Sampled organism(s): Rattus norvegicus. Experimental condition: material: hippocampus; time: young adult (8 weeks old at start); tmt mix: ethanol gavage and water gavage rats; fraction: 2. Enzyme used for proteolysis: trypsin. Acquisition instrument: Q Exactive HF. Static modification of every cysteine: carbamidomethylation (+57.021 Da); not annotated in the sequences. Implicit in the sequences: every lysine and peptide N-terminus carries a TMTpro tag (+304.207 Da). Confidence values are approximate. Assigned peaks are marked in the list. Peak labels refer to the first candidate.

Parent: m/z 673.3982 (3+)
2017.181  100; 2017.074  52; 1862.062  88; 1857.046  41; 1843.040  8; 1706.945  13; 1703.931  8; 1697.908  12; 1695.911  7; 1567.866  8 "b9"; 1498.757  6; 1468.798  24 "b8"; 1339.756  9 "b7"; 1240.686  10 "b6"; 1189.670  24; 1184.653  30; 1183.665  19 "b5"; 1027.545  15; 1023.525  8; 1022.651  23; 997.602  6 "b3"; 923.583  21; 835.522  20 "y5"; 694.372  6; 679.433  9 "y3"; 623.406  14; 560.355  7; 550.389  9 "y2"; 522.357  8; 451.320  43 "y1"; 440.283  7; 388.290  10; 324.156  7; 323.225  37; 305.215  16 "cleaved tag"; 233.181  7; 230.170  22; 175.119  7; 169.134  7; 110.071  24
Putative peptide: KMEADGVEVK (confidence 99%)
Modified residues: only the fixed ones | Calculated mass: 2017.1699 Da | Mass error: +1.4 ppm | Share of listed intensity explained: 22% | Bond coverage: 6 of 9